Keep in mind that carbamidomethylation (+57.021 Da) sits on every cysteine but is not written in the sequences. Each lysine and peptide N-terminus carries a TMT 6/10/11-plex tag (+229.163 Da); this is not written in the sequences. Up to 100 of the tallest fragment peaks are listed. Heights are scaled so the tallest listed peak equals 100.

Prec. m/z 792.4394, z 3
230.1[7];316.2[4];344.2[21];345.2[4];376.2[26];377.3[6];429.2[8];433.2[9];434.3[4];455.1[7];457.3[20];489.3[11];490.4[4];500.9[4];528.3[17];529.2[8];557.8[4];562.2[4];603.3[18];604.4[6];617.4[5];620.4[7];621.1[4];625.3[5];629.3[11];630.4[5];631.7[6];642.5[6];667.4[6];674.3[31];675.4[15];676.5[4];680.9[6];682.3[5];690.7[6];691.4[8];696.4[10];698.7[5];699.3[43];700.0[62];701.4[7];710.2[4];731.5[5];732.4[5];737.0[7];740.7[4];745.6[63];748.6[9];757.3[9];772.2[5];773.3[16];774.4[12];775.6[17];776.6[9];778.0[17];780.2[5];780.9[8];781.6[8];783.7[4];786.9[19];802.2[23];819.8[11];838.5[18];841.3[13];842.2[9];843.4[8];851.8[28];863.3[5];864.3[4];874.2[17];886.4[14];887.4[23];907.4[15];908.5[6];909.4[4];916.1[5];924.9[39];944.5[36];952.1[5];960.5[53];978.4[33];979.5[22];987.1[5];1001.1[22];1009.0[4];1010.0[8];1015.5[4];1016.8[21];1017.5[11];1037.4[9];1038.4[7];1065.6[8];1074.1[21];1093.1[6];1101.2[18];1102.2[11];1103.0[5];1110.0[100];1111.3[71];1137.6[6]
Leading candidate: NLATAYDNFVELVANLK, carrying a sodium ion in place of a proton (+21.982 Da) at an undetermined site, probable
Labelled peaks: 376.2 y1, 489.3 y2, 603.3 y3, 674.3 y4, 886.4 y6, 1037.4 y7, 642.5 y9++, 699.3 y10++, 757.3 y11++, 838.5 y12++, 874.2 y13++, 924.9 y14++, 1016.8 y16++, 344.2 b1, 457.3 b2, 528.3 b3, 629.3 b4, 978.4 b7, 620.4 b9++, 745.6 b11++, 802.2 b12++, 887.4 b14++, 944.5 b15++, 316.2 a1, 429.2 a2, 960.5 y15++ or b7-H2O, 377.3 y1 13C, 490.4 y2 13C, 529.2 b3 13C, 604.4 y3 13C, 630.4 b4 13C, 675.4 y4 13C, 979.5 b7 13C, 1038.4 y7 13C

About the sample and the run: Organism of origin: Homo sapiens. Sample conditions: material: cells (streptavidin-enriched proximity-labeled proteins); genotype: doxycycline-inducible AT1R-APEX overexpression; extract: biotin-streptavidin enrichment; method: TMT multiplexed labeling, Orbitrap. Cleaved with trypsin. These are CID spectra. Low-resolution MS/MS; allow 0.5 m/z on fragment masses.